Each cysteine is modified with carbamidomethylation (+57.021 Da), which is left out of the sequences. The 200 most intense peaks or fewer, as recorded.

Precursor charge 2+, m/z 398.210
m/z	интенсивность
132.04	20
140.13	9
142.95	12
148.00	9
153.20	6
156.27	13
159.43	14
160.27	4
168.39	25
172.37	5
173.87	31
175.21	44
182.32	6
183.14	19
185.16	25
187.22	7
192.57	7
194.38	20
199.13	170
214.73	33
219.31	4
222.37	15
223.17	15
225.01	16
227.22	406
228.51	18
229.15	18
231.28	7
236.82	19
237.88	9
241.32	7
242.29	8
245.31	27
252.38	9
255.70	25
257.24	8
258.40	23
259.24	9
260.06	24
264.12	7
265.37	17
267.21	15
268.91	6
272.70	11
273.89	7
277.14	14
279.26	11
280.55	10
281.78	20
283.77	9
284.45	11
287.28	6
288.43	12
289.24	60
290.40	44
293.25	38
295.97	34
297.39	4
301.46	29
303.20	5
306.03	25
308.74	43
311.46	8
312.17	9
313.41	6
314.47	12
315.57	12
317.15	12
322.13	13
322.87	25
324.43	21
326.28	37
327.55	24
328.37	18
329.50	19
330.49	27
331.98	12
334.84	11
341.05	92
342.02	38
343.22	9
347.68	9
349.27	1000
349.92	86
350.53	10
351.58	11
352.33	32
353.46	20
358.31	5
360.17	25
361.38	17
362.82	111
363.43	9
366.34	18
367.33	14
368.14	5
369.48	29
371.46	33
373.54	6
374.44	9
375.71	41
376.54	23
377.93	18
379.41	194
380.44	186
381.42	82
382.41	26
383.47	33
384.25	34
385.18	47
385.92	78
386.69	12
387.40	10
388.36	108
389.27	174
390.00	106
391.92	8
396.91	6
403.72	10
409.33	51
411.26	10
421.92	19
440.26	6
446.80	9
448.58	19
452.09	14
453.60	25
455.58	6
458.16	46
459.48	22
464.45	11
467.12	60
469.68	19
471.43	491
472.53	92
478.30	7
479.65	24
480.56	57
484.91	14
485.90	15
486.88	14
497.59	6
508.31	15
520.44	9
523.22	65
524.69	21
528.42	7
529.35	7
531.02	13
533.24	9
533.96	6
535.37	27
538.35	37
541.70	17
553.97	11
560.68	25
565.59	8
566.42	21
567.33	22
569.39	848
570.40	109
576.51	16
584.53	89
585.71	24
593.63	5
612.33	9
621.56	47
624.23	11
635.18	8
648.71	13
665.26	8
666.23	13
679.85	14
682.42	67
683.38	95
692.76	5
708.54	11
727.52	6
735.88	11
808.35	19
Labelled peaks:
| m/z | ion |
|---|---|
| 175.21 | y1 +R |
| 289.24 | y3 +GG |
| 388.36 | y4 +V |
| 569.39 | y5 +T(ph) |
| 682.42 | y6 +L |
| 227.22 | b2 +IL |
| 471.43 | y5-H3PO4 |
| 584.53 | y6-H3PO4 |
| 409.33 | b4-H3PO4 |
| 199.13 | a2 |
| 349.27 | precursor-H3PO4^2+ |
| 389.27 | precursor-H2O^2+ |
| 472.53 | y5-H3PO4 13C |
| 570.40 | y5 13C |
| 585.71 | y6-H3PO4 13C |
Sequence: ILT(ph)VGGR (prob. 90%)
PTMs: phosphorylation on T3
Share of listed intensity explained: 50%
Backbone bonds with an ion: 5 of 6
Neutral mass: 794.405 Da

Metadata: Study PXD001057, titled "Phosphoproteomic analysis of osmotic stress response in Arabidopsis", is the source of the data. Taxon: Arabidopsis thaliana. Seedlings grown in liquid culture 10 d with 14N or 15N nitrogen; mixed 1:1 (treated/control); soluble proteins methanol/chloroform precipitated, trypsin digested, SCX fractionated, TiO2 phosphopeptide enrichment, LC-MS/MS on LTQ Orbitrap. Acquired on LTQ Orbitrap. The fragment scans are low resolution (about ±0.5 m/z).